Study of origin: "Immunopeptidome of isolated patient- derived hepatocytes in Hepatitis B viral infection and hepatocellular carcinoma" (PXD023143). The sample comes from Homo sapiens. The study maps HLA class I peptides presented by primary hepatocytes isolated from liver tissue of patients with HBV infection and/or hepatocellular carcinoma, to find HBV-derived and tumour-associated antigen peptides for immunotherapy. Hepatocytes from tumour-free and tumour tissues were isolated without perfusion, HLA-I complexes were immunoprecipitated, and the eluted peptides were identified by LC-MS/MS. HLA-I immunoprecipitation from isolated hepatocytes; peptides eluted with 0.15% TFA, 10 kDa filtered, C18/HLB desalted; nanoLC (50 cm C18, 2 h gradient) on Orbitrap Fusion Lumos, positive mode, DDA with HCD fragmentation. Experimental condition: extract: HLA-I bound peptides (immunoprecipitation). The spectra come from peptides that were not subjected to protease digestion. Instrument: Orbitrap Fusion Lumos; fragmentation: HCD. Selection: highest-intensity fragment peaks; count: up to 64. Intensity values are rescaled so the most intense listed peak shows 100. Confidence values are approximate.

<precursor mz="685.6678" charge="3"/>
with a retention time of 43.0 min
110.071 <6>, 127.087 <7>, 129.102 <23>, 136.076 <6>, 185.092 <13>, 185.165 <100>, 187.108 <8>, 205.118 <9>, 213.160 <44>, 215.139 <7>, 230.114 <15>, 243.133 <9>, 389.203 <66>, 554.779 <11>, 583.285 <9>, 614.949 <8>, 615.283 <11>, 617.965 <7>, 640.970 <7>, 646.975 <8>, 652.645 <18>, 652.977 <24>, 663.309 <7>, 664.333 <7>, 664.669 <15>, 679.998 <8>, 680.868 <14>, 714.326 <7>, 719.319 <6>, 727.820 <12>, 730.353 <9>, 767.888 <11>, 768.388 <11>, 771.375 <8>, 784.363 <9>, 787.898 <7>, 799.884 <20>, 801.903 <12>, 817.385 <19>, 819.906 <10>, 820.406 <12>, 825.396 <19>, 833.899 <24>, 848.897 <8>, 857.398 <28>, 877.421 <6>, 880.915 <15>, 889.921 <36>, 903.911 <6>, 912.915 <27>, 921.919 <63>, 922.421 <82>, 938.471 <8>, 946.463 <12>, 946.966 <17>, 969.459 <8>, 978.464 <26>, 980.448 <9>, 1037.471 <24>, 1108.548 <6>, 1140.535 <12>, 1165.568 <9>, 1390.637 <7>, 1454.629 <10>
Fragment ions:
m/z 110.071: imm. H
m/z 136.076: imm. Y
m/z 185.092: internal PS
m/z 185.165: a2
m/z 187.108: y2-H2O
m/z 205.118: y2
m/z 213.160: b2
m/z 215.139: internal LE-CO
m/z 243.133: internal LE
m/z 389.203: y4
m/z 583.285: y6
m/z 614.949: y17³⁺
m/z 615.283: y17³⁺ isotope
m/z 652.645: y18³⁺
m/z 652.977: y18³⁺ isotope
m/z 664.333: parent-CH4SO³⁺
m/z 664.669: parent-CH4SO³⁺ isotope
m/z 679.998: parent-NH3³⁺
m/z 730.353: y7
m/z 767.888: y15-CH4SO²⁺
m/z 768.388: y15-CH4SO²⁺ isotope
m/z 771.375: y14²⁺
m/z 799.884: y15²⁺
m/z 817.385: y8
m/z 825.396: y16-CH4SO²⁺
m/z 833.899: b15²⁺
m/z 857.398: y16²⁺
m/z 889.921: y17-CH4SO²⁺
m/z 912.915: y17-H2O²⁺
m/z 921.919: y17²⁺
m/z 922.421: y17²⁺ isotope
m/z 946.463: y18-CH4SO²⁺
m/z 946.966: y18-CH4SO²⁺ isotope
m/z 969.459: b18²⁺
m/z 978.464: y18²⁺
m/z 980.448: y9
m/z 1037.471: y10
m/z 1165.568: y11
Peptide matches:
#1 VLEDGTKM[Oxidation]KGYSFGHPSSV (prob. 0.99)
Modifications: oxidation on M8 | Chemical formula: C90H139N23O30S | Calculated monoisotopic mass: 2053.9779 Da | Matched intensity: 77% | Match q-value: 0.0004 | Source protein: Carbamoyl-phosphate synthase [ammonia], mitochondrial (CPS1, P31327) | Neutral mass: 2053.982 Da